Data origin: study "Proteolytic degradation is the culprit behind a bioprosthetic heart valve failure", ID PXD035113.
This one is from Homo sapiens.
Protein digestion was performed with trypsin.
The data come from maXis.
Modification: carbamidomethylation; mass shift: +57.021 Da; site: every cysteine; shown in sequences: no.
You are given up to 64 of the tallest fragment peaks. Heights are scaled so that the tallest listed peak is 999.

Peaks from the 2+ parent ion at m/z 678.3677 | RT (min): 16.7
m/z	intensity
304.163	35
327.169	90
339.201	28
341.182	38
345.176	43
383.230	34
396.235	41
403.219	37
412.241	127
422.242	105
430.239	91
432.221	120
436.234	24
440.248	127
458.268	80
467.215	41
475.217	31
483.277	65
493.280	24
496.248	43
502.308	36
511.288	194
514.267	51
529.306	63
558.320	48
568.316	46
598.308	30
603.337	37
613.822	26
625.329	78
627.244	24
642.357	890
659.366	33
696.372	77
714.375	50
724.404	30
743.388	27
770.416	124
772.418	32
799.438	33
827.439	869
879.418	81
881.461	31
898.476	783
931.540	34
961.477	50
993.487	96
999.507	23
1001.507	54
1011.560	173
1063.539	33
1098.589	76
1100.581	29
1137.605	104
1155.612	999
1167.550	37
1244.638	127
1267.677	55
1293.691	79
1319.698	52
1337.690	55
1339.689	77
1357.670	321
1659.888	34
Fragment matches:
* 304.16 = y2
* 327.17 = b4-H2O
* 339.20 = int. QPL
* 345.18 = b4
* 432.22 = y3
* 440.25 = b5-H2O
* 458.27 = b5
* 511.29 = b6-H2O
* 568.32 = b7-H2O
* 625.33 = y5-NH3
* 642.36 = y5
* 696.37 = b8-H2O
* 714.38 = b8
* 770.42 = y6
* 827.44 = y7
* 898.48 = y8
* 1011.56 = y9
* 1098.59 = y10
* 1137.61 = y11-H2O
* 1155.61 = y11
Proposed sequence: TVGSLAGQPLQER
Certainty: 0.99
Mods: none; Bonds covered: 9 of 12; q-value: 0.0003; From protein: Apolipoprotein E (APOE, P02649); Location: 212-224; Organism: Homo sapiens; Cleavage: one end was not made by the enzyme; Order not shown by the fragments: T1-V2, P9-L10, E12-R13